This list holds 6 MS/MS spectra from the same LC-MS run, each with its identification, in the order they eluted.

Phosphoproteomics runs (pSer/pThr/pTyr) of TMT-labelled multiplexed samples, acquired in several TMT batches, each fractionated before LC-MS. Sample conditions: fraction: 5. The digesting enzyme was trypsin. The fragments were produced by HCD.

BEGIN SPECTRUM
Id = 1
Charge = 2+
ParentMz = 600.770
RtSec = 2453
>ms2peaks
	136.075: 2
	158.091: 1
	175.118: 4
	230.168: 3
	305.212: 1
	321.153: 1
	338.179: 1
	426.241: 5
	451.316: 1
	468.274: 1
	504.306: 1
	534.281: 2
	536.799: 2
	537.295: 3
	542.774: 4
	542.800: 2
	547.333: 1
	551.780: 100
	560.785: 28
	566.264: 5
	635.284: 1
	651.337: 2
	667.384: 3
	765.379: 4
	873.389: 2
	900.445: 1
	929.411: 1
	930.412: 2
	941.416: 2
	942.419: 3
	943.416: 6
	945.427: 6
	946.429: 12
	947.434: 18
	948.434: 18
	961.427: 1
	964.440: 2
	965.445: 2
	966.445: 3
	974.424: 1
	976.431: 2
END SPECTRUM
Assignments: {"175.118": "y1", "338.179": "y2", "566.264": "y5", "468.274": "b1", "158.091": "y1-NH3", "321.153": "y2-NH3", "635.284": "y6-H3PO4", "537.295": "b2-H3PO4", "651.337": "b4-H3PO4", "765.379": "b5-H3PO4", "551.780": "parent-H3PO4(2+)", "136.075": "Imm-Y", "305.212": "whole tag"}
Possible peptides: {"(+304.21)-YS(+79.97)GGNYR": "strong"}
Formula: C43[13C]7H75N12[15N]2O18P | Measured neutral mass: 1199.525 Da | Order taken from the database: G3-N5

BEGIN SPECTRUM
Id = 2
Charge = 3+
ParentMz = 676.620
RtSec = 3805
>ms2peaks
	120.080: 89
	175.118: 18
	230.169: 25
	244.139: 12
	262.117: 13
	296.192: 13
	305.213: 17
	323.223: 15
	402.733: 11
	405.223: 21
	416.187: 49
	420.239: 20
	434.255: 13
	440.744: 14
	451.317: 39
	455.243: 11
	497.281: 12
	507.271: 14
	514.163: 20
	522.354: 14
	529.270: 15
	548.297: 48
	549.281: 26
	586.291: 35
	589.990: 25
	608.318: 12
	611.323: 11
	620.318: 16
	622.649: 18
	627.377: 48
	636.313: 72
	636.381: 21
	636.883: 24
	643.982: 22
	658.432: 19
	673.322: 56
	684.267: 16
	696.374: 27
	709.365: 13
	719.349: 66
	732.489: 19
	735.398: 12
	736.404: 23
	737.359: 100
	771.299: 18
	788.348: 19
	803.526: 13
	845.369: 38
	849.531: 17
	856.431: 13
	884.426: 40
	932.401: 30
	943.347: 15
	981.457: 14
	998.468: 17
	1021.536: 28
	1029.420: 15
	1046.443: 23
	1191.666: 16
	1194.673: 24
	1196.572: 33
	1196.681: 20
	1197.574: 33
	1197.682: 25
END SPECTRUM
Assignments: {"175.118": "y1", "514.163": "y4", "684.267": "y6", "771.299": "y7", "943.347": "y9", "420.239": "b1", "507.271": "b2", "636.313": "b3", "737.359": "b4", "884.426": "b5", "998.468": "b6", "244.139": "y2-H3PO4", "416.187": "y4-H3PO4", "529.270": "y5-H3PO4", "586.291": "y6-H3PO4", "673.322": "y7-H3PO4", "788.348": "y8-H3PO4", "845.369": "y9-H3PO4", "932.401": "y10-H3PO4", "1046.443": "y11-H3PO4", "719.349": "b4-H2O", "608.318": "a3", "709.365": "a4", "856.431": "a5", "262.117": "int. FN", "120.080": "Imm-F", "305.213": "whole tag"}
Possible peptides: {"(+304.21)-DSETFNSGDSGLGDS(+79.97)R": "very strong"}
Formula: C72[13C]7H124N21[15N]2O37P | Measured neutral mass: 2026.838 Da | Order taken from the database: G8-D9, G11-L12, G13-S15

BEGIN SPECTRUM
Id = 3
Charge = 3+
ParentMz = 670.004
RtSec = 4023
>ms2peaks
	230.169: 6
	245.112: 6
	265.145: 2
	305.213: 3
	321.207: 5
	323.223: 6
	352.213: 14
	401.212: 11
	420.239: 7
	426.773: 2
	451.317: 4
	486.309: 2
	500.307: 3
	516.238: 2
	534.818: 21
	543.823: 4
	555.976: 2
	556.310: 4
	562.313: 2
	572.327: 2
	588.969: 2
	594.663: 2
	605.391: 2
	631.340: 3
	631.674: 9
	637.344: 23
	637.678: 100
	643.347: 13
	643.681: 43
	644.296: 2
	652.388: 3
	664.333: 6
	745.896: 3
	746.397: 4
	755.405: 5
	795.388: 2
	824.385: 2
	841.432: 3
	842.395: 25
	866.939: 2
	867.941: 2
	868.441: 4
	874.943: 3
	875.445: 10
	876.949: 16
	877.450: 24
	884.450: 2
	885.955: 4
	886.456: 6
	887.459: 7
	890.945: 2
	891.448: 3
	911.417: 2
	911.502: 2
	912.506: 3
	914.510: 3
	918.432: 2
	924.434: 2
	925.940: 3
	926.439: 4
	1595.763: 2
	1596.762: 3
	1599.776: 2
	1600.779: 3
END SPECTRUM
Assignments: {"245.112": "y2", "401.212": "y3", "516.238": "y4", "644.296": "y5", "842.395": "y7", "420.239": "b1", "426.773": "b2(2+)", "500.307": "b3(2+)", "824.385": "y7-H2O", "911.417": "y8-H3PO4", "745.896": "y10-H3PO4(2+)", "534.818": "b4-H3PO4(2+)", "755.405": "b8-H3PO4(2+)", "795.388": "b8-H2O(2+)", "637.344": "parent-H3PO4(3+)", "664.333": "parent-NH3(3+)", "305.213": "whole tag", "746.397": "y10-H3PO4(2+) M+1"}
Possible peptides: {"(+304.21)-DK(+304.21)FS(+79.97)PTQDRPE": "very strong"}
Formula: C72[13C]14H137N18[15N]4O30P | Measured neutral mass: 2006.990 Da | Order taken from the database: P5-T6, P10-E11

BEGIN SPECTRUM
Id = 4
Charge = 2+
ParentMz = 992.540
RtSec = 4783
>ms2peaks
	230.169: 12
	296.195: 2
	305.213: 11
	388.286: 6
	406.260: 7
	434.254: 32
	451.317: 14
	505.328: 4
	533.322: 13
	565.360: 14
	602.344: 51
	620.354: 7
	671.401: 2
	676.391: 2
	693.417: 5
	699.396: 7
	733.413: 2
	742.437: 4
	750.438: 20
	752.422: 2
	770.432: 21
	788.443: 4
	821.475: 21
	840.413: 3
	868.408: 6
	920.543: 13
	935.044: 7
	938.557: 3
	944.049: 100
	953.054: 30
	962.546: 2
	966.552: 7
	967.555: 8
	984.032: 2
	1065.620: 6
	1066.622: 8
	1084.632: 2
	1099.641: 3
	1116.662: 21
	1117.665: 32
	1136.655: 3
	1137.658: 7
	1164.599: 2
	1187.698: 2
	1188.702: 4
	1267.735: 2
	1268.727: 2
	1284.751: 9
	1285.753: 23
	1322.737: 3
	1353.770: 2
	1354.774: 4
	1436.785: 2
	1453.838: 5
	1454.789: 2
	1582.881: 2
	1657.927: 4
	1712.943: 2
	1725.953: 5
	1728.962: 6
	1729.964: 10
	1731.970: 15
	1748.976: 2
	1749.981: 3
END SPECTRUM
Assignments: {"451.317": "y1", "565.360": "y2", "693.417": "y3", "750.438": "y4", "821.475": "y5", "920.543": "y6", "1116.662": "y8", "1187.698": "y9", "1284.751": "y10", "434.254": "b1", "533.322": "b2", "868.408": "b5", "676.391": "y3-NH3", "733.413": "y4-NH3", "1099.641": "y8-NH3", "1267.735": "y10-NH3", "1353.770": "y11-H3PO4", "602.344": "b3-H3PO4", "699.396": "b4-H3PO4", "770.432": "b5-H3PO4", "966.552": "b7-H3PO4", "1065.620": "b8-H3PO4", "1136.655": "b9-H3PO4", "406.260": "a1", "505.328": "a2", "840.413": "a5", "296.195": "int. PVV", "305.213": "whole tag", "967.555": "b7-H3PO4 M+1", "1268.727": "y10-NH3 M+1"}
Possible peptides: {"(+304.21)-EVS(+79.97)PAPVVAGQNK(+304.21)": "very strong"}
Formula: C72[13C]14H145N18[15N]4O28P | Measured neutral mass: 1983.065 Da | Order taken from the database: P6-V7

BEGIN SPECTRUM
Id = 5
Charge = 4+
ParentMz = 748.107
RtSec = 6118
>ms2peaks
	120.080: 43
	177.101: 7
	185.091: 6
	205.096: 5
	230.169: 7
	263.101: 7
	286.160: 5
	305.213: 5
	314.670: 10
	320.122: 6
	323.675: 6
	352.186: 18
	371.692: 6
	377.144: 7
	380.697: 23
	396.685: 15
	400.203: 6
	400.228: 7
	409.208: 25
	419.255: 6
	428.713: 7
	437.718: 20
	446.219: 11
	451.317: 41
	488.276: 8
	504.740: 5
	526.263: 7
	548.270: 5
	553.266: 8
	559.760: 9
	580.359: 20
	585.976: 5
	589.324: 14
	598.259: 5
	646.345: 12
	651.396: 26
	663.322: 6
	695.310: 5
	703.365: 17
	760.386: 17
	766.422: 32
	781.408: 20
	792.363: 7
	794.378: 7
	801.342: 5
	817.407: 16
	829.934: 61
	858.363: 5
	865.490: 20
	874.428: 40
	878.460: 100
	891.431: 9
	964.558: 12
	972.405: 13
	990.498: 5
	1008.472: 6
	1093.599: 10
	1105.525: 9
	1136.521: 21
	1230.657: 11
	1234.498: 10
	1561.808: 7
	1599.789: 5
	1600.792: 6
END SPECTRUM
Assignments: {"451.317": "y1", "580.359": "y2", "651.396": "y3", "766.422": "y4", "865.490": "y5", "964.558": "y6", "1093.599": "y7", "1230.657": "y8", "1561.808": "y11", "781.408": "y11(2+)", "829.934": "y12(2+)", "878.460": "y13(2+)", "585.976": "y13(3+)", "419.255": "b2", "801.342": "b6", "858.363": "b7", "972.405": "b9", "1234.498": "b11", "488.276": "b3-H3PO4", "589.324": "b4-H3PO4", "646.345": "b5-H3PO4", "703.365": "b6-H3PO4", "760.386": "b7-H3PO4", "817.407": "b8-H3PO4", "874.428": "b9-H3PO4", "1136.521": "b11-H3PO4", "177.101": "int. GF-CO", "205.096": "int. GF", "263.101": "int. FD", "320.122": "int. GFD", "377.144": "int. GGFD", "526.263": "int. PPPAY", "598.259": "int. PAYHE", "663.322": "int. PPPAYH", "695.310": "int. PPAYHE", "120.080": "Imm-F", "305.213": "whole tag"}
Possible peptides: {"(+304.21)-GGS(+79.97)TGGGGGFDPPPAYHEVVDAEK(+304.21)": "strong", "(+304.21)-GGST(+79.97)GGGGGFDPPPAYHEVVDAEK(+304.21)": "very weak"}
Formula: C116[13C]14H196N29[15N]4O45P | Measured neutral mass: 2988.399 Da | Order taken from the database: G1-G2, S3-G6, F10-D11, P14-Y16

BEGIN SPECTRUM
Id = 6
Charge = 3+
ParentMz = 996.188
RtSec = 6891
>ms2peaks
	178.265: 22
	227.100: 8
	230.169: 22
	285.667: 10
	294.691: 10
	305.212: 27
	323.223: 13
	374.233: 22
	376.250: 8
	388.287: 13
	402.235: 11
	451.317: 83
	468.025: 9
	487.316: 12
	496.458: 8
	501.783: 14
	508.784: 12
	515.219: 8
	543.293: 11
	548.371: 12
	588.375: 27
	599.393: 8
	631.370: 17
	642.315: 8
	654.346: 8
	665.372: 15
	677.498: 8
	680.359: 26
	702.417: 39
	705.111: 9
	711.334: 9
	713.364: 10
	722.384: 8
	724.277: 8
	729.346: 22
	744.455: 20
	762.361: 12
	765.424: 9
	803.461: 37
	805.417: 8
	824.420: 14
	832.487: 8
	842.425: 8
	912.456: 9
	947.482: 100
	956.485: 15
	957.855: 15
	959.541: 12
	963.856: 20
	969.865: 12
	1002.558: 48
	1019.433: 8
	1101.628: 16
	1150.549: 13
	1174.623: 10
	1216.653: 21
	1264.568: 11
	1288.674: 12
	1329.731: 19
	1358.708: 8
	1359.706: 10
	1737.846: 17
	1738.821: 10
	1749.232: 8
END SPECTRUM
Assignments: {"451.317": "y1", "588.375": "y2", "294.691": "y2(2+)", "702.417": "y4", "803.461": "y5", "402.235": "y5(2+)", "1002.558": "y7", "501.783": "y7(2+)", "1101.628": "y8", "1216.653": "y9", "1329.731": "y10", "665.372": "y10(2+)", "765.424": "y12(2+)", "642.315": "b3", "729.346": "b4", "842.425": "b5", "487.316": "b2-H3PO4", "631.370": "b4-H3PO4", "711.334": "b4-H2O", "744.455": "b5-H3PO4", "824.420": "b5-H2O", "959.541": "b7-H3PO4", "1174.623": "b10-H3PO4", "1288.674": "b11-H3PO4", "1359.706": "b12-H3PO4", "305.212": "whole tag"}
Possible peptides: {"(+304.21)-S(+79.97)LGSLSQGSANATVLDVAQTGGHK(+304.21)": "very strong"}
Formula: C111[13C]14H211N32[15N]4O45P | Measured neutral mass: 2985.542 Da | Order taken from the database: S1-G3, S6-A12, T13-V14, A18-Q19